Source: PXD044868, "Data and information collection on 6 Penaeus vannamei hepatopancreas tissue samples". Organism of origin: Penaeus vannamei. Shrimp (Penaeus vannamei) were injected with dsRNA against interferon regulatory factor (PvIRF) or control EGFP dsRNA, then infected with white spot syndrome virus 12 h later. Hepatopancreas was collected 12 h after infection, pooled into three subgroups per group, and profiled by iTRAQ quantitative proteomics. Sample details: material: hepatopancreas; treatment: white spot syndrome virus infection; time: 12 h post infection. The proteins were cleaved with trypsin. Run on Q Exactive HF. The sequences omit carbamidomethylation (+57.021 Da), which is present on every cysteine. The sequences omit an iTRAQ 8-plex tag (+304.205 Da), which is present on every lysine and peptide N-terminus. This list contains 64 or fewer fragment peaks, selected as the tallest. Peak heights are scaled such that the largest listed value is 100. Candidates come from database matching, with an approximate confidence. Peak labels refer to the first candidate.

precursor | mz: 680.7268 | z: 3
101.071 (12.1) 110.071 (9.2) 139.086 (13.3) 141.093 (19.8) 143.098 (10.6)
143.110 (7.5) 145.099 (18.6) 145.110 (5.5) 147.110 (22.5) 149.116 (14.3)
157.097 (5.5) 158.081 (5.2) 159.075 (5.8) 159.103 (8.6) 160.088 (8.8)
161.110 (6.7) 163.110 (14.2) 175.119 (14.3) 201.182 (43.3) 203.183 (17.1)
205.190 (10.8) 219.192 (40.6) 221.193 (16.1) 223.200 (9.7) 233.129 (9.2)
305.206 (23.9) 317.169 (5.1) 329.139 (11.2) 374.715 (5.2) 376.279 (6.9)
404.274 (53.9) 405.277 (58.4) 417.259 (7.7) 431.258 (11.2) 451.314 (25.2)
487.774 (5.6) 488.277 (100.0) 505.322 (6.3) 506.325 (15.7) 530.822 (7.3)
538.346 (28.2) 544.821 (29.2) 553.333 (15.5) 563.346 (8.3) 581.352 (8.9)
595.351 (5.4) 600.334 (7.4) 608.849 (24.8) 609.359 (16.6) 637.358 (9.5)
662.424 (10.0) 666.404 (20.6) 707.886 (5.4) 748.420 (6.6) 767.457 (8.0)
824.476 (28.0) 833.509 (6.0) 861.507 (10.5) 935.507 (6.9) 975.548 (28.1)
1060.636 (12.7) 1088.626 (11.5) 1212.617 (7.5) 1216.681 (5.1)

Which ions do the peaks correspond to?
451.314,y1 +K
538.346,y2 +S
666.404,y4 +GA
767.457,y5 +T
824.476,y6 +G
748.420,b4
374.715,b4++
861.507,b5 +L
431.258,b5++
975.548,b6 +N
488.277,b6++
1088.626,b7 +L
544.821,b7++
1216.681,b8 +Q
608.849,b8++
637.358,b9++ +G
935.507,y7-NH3
600.334,b8-NH3++
707.886,b11-NH3++
833.509,a5
1060.636,a7
101.071,imm. Q

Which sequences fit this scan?
RESALNLQGTGASK (99%)

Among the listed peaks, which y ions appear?
y1, y2, y4, y5 and y6.

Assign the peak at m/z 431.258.
The signal at m/z 431.258 is annotated b5++: the first 5 residues (RESAL), charge 2+.

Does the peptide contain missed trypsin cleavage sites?
Missed cleavages: 1; C-terminal to R1.

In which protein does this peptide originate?
Putative monocarboxylate transporter 3 isoform X2 (C7M84_007332, A0A423TCF5), residues 492 to 505.